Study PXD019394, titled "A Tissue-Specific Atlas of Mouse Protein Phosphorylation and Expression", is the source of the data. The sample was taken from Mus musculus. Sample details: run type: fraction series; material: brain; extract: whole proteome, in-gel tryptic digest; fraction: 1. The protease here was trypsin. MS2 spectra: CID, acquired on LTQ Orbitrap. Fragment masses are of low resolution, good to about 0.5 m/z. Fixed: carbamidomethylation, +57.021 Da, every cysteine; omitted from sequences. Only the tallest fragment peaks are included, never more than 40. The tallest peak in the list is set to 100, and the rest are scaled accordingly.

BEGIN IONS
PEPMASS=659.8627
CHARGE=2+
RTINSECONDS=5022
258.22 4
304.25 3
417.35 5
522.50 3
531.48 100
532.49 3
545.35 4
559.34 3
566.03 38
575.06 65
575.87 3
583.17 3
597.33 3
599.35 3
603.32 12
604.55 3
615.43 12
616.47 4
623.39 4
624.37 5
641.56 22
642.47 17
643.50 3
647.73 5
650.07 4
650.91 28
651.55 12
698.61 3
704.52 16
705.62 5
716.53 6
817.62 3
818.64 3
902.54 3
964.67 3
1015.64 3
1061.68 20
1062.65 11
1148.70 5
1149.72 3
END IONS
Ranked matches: {"GLSPFLTWLER": "99%"}
Modifications: none
Elemental formula: C63H95N15O16
Theoretical neutral mass: 1317.7081 Da
Precursor mass error: +2.1 ppm
Intensity explained: 77%
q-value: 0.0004
Protein match: Nesprin-1 (Syne1, Q6ZWR6)
Position in protein: 1661-1671
Taxon: Mus musculus
Order taken from the database: G1-L2, E10-R11
Peak annotations: 304.25 y2, 417.35 y3, 603.32 y4, 704.52 y5, 817.62 y6, 964.67 y7, 1061.68 y8, 531.48 y8++, 1148.70 y9, 575.06 y9++, 258.22 b3, 615.43 b6, 716.53 b7, 902.54 b8, 1015.64 b9, 566.03 y9-H2O++, 698.61 b7-H2O, 650.91 prec-H2O++, 616.47 b6 isotope, 705.62 y5 isotope, 1062.65 y8 isotope, 1149.72 y9 isotope